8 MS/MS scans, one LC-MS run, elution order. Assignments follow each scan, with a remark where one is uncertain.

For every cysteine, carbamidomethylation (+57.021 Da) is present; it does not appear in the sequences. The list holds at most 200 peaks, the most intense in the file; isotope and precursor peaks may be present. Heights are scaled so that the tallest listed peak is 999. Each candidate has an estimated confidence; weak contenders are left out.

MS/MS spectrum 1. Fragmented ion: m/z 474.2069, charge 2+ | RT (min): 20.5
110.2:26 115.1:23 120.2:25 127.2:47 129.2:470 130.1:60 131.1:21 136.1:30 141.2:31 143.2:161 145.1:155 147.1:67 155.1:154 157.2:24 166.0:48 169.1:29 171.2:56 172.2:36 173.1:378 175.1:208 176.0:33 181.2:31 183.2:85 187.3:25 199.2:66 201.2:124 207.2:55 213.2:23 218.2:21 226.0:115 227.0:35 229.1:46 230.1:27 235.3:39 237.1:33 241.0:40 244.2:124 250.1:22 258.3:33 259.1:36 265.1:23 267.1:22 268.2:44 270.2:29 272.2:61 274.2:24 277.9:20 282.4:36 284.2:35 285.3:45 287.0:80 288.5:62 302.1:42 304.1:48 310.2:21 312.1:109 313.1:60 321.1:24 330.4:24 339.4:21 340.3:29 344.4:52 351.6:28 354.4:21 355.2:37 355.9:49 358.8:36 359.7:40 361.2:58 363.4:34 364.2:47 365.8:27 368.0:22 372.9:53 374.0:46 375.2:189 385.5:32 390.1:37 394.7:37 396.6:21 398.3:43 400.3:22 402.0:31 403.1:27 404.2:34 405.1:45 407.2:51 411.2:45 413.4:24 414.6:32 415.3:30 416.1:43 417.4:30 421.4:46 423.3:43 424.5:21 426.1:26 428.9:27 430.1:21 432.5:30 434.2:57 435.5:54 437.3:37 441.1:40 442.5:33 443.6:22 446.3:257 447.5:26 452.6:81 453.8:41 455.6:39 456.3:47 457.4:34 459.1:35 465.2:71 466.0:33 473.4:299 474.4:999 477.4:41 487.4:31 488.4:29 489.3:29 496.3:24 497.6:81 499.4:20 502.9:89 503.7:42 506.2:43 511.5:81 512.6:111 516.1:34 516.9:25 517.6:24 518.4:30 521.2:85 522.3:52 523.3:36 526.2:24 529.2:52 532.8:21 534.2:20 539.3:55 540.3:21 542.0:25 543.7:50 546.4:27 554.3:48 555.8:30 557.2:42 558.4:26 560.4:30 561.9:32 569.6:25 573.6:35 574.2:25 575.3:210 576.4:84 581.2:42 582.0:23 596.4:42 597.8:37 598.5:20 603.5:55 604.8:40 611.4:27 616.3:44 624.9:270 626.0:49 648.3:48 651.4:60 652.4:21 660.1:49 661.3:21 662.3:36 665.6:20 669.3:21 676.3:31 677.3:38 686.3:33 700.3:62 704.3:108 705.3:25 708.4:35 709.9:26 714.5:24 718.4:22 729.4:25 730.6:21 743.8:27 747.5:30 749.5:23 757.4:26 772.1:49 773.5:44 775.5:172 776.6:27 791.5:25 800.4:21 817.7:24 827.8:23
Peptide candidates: none found

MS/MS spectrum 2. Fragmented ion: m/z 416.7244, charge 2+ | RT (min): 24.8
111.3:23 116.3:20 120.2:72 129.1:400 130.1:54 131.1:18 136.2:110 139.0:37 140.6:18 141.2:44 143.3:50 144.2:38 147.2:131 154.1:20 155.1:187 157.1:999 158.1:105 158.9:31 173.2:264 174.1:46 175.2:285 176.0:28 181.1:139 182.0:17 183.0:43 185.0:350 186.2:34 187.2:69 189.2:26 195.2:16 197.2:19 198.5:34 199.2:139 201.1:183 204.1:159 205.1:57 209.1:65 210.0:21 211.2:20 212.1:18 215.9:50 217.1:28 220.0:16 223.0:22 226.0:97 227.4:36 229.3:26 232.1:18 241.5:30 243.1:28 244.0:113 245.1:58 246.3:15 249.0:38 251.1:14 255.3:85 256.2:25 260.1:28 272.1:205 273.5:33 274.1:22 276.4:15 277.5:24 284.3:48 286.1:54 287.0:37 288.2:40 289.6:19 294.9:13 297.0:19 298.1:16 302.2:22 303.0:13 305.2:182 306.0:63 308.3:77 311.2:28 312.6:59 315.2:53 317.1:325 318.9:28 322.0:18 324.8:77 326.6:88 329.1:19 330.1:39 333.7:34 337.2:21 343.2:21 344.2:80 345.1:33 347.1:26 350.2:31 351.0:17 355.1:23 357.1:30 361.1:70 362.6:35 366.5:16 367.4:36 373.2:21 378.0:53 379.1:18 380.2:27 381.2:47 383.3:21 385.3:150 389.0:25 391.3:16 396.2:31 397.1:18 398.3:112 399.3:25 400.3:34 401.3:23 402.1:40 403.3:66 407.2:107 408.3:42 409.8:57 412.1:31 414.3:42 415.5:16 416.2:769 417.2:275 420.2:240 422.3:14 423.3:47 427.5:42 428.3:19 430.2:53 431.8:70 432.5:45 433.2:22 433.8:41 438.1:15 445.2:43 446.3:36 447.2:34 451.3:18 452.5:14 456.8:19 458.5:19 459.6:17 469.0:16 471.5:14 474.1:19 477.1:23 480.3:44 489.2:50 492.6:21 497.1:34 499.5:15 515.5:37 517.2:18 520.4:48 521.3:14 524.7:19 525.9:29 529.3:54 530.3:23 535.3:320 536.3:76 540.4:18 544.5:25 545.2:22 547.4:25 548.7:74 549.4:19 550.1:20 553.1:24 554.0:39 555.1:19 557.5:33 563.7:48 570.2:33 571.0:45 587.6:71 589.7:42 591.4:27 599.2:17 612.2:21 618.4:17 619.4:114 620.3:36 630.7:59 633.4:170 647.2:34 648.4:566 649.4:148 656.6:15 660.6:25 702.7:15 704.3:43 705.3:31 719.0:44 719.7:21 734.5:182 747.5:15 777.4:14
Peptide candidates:
* ALIDDTGK, probability 98%
Matched peaks: 129.1 is y1-H2O, 147.2 is y1, 157.1 is a2, 185.0 is b2, 204.1 is y2, 305.2 is y3, 385.3 is a4, 420.2 is y4, 535.3 is y5, 536.3 is y5 isotope, 648.4 is y6, 649.4 is y6 isotope

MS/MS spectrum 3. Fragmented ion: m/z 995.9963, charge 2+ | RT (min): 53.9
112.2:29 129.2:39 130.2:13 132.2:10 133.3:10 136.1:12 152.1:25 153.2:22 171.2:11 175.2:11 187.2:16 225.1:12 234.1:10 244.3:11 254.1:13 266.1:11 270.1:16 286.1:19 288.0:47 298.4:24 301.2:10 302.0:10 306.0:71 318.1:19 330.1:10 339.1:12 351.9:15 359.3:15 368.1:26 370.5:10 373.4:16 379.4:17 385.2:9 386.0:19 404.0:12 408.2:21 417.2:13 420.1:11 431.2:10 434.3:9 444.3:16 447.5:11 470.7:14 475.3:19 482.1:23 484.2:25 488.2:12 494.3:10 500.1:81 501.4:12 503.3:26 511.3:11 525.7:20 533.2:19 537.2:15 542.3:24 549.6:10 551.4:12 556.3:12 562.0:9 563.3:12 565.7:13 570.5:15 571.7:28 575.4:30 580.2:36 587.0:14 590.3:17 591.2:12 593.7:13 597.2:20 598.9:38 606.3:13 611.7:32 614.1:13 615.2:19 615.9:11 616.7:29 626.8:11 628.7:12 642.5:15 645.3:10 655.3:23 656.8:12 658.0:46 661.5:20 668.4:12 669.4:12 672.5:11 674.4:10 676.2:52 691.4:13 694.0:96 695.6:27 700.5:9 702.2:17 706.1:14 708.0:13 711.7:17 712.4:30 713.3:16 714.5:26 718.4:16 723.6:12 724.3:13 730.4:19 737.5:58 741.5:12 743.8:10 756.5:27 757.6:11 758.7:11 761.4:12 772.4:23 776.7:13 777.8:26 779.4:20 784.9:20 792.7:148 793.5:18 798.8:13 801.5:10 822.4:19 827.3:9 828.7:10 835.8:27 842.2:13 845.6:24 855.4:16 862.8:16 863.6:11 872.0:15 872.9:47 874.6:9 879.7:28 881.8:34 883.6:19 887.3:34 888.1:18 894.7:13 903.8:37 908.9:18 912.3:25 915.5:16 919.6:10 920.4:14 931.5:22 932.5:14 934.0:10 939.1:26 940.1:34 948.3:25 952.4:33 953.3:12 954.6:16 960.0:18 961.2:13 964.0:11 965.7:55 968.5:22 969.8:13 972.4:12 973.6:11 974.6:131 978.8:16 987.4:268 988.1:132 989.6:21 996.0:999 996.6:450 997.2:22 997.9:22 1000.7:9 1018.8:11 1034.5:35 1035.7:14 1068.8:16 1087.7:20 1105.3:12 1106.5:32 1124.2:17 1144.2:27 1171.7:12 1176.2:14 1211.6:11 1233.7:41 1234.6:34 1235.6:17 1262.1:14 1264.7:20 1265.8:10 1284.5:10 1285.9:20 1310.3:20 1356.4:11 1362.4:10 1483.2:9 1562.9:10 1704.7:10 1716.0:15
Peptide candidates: unidentified

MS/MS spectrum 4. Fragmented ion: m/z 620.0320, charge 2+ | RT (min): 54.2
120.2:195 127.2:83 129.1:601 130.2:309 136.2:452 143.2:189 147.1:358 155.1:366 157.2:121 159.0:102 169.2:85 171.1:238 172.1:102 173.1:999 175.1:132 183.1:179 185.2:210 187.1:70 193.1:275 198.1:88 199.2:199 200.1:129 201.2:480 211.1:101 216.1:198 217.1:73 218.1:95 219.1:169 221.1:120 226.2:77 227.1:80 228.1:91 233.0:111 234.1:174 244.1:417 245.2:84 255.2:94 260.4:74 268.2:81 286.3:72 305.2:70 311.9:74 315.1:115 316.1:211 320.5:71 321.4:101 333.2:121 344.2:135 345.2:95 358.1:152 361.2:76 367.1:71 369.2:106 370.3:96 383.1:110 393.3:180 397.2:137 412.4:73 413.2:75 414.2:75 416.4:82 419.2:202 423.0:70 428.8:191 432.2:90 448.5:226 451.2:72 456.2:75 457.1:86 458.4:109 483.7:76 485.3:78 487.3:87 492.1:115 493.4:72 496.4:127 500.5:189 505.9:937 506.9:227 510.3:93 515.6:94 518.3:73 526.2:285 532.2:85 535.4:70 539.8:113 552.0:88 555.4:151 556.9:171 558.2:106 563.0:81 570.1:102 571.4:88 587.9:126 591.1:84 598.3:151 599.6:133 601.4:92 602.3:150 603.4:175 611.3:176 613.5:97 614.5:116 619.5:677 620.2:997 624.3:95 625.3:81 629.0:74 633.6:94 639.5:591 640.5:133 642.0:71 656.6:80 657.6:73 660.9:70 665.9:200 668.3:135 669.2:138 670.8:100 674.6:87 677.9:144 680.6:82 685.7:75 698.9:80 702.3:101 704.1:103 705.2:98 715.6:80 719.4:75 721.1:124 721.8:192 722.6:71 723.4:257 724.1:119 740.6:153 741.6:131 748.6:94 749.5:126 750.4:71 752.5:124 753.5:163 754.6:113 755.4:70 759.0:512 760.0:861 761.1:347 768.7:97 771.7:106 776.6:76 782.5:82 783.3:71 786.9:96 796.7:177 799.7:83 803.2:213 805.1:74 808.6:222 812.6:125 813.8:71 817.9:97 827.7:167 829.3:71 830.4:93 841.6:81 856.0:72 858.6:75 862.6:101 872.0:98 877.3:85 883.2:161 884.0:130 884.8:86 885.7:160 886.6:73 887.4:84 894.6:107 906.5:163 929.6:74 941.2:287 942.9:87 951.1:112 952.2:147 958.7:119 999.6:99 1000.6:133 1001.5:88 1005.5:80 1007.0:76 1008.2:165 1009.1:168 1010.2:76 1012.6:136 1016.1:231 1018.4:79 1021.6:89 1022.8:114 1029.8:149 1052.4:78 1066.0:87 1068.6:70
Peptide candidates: no reliable match

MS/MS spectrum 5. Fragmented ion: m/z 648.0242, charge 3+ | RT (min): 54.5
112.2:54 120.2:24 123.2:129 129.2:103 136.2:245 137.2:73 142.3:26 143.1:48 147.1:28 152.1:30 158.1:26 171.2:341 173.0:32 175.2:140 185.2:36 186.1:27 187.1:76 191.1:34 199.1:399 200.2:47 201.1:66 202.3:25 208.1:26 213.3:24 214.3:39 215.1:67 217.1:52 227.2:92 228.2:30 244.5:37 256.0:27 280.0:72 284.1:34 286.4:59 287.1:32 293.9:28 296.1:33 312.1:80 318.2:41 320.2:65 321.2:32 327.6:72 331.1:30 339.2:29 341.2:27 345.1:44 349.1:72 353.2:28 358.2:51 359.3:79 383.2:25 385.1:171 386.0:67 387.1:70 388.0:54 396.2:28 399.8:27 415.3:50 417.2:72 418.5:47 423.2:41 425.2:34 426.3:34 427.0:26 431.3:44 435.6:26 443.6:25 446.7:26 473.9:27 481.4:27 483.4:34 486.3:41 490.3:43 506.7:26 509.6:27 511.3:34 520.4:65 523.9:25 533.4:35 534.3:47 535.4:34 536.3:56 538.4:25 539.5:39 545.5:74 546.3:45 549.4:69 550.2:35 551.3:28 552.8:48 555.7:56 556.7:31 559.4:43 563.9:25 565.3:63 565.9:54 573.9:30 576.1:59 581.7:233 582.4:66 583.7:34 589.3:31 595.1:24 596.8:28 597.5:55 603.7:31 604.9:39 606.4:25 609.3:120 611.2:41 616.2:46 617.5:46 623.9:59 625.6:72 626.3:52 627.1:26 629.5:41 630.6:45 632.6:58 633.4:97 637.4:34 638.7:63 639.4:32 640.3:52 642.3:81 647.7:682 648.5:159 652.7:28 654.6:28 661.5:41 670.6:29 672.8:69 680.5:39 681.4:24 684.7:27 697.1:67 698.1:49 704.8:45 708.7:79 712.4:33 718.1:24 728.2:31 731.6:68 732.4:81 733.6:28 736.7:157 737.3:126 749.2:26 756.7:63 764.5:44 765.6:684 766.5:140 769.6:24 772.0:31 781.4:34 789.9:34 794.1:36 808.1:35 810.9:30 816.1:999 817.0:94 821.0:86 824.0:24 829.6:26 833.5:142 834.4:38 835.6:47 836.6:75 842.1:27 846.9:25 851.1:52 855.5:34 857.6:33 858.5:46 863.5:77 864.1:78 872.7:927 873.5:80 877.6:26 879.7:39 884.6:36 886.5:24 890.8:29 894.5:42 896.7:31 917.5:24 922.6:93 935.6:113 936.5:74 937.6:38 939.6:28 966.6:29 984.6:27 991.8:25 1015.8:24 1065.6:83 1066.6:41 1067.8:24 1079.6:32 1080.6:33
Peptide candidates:
* VVLTGGASQLVGMPETARR, probability 98%
Matched peaks: 171.2 is a2, 175.2 is y1, 199.1 is b2, 312.1 is b3, 385.1 is y3-NH3 or a4, 642.3 is prec-H2O^3, 736.7 is y14^2, 765.6 is y15^2, 816.1 is y16^2, 872.7 is y17^2, 1065.6 is b12-NH3, 1066.6 is b12-NH3 isotope

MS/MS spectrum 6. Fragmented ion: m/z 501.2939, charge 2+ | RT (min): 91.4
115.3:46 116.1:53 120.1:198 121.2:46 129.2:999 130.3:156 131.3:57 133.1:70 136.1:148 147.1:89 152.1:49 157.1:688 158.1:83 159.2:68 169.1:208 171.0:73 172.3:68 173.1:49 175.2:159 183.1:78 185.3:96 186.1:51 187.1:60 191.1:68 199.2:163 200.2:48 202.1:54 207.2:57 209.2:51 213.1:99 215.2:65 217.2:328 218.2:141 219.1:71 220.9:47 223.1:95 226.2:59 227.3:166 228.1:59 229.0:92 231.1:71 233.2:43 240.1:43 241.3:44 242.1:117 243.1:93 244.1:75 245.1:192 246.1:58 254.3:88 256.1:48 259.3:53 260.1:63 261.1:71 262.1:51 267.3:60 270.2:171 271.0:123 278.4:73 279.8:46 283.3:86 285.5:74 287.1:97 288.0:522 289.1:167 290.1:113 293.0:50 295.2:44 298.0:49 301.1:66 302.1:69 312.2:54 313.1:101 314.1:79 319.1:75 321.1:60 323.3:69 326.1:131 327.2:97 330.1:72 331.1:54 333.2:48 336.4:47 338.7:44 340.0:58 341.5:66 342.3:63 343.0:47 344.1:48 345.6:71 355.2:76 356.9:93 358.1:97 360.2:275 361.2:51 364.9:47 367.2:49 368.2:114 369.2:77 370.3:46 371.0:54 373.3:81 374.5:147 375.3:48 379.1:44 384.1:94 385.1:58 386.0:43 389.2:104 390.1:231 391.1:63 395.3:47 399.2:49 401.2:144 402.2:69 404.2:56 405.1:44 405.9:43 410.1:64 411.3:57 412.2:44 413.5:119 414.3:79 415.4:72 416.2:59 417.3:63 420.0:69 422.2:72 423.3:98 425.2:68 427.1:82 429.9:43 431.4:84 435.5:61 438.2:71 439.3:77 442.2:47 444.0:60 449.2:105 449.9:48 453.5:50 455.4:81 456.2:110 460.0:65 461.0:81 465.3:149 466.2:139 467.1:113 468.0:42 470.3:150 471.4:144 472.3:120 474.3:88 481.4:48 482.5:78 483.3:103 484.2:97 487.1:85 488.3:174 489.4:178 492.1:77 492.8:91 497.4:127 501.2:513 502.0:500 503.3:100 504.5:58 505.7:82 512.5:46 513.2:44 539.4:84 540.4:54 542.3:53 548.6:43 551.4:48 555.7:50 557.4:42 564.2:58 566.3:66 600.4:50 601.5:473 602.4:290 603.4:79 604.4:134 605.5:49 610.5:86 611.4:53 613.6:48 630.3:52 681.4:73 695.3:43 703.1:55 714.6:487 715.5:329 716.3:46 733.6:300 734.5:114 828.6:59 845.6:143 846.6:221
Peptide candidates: no peptide assigned

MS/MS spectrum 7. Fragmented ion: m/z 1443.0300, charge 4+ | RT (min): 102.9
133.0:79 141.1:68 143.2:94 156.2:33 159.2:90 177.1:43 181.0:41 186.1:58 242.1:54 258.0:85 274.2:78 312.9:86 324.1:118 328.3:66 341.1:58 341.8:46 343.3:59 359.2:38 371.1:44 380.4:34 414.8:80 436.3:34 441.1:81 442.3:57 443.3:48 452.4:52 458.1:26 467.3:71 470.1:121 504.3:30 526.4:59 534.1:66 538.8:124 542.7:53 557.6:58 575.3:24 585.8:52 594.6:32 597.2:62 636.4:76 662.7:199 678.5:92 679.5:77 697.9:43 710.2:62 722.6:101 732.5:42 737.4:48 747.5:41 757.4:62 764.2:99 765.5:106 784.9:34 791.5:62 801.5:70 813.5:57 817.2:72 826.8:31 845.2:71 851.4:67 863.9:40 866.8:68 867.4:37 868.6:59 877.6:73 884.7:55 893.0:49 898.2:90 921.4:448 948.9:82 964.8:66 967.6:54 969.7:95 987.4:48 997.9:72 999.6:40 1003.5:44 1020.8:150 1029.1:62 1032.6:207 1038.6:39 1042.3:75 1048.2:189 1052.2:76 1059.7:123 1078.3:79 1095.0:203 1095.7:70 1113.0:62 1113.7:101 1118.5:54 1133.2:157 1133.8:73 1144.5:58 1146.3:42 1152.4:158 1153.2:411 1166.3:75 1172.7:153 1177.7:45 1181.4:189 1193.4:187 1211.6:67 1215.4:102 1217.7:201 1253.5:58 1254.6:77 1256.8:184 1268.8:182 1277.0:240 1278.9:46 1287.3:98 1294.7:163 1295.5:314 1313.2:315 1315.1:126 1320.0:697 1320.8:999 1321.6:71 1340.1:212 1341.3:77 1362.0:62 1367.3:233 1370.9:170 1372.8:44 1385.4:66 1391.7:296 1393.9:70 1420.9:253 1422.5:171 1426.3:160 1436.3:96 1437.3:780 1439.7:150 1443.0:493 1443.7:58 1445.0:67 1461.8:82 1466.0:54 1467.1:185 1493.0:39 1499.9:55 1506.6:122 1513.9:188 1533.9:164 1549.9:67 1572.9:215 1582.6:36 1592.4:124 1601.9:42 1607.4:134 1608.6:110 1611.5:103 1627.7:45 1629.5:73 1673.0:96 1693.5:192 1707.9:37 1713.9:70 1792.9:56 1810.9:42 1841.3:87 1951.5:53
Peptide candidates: none found

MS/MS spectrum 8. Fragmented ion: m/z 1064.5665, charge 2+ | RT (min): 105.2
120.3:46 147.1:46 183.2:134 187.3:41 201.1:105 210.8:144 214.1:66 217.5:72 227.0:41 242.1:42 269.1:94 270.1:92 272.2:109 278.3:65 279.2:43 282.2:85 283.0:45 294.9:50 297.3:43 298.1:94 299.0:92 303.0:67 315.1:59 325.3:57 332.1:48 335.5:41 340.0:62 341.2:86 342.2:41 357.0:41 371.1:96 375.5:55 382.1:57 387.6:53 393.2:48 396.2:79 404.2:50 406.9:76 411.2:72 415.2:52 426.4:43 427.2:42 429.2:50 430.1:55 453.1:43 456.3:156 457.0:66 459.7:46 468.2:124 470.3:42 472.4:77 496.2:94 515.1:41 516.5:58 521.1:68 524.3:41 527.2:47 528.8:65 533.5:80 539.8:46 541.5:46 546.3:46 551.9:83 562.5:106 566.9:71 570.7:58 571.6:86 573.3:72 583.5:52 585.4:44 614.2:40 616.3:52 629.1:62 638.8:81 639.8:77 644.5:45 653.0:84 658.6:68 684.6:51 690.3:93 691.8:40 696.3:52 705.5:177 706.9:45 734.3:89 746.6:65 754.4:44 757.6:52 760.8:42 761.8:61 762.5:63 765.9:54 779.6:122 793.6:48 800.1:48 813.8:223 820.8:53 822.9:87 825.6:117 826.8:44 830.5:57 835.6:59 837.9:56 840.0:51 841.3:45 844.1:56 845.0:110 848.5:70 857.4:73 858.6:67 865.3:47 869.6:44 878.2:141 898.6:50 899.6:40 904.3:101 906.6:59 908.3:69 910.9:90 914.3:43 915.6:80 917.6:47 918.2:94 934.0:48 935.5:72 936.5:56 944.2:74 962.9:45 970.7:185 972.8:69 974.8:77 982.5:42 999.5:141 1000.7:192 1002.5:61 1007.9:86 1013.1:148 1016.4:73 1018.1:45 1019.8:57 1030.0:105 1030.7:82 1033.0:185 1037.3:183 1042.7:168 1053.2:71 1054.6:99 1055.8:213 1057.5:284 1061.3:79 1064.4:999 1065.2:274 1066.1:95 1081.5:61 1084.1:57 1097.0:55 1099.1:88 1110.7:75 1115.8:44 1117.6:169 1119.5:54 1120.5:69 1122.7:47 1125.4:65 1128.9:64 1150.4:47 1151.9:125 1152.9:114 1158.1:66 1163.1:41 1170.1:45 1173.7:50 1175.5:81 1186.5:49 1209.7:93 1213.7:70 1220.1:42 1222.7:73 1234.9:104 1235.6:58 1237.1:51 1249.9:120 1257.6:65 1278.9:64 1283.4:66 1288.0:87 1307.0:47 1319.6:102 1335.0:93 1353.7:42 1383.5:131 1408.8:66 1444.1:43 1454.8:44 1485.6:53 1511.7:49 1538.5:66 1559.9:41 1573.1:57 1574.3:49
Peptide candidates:
* LSDITQALEQGGASLGALLDR, probability 35%
Matched peaks: 201.1 is b2, 298.1 is b3-H2O, 411.2 is b4-H2O, 429.2 is b4, 644.5 is y6, 757.6 is y7, 915.6 is y9, 1055.8 is prec-H2O^2, 1081.5 is b10-H2O, 1213.7 is b12, 1353.7 is b14-H2O

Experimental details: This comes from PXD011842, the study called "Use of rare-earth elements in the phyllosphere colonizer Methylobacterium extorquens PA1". Organism of origin: Methylorubrum extorquens PA1. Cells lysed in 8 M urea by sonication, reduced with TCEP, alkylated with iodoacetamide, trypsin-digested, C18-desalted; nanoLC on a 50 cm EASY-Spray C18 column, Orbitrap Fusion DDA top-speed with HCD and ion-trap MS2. The sample: strain: PA1; material: bacterial cells. enzyme=trypsin. Tandem mass spectra were obtained on Orbitrap Fusion by means of HCD fragmentation. Fragment m/z values are accurate only to about 0.5.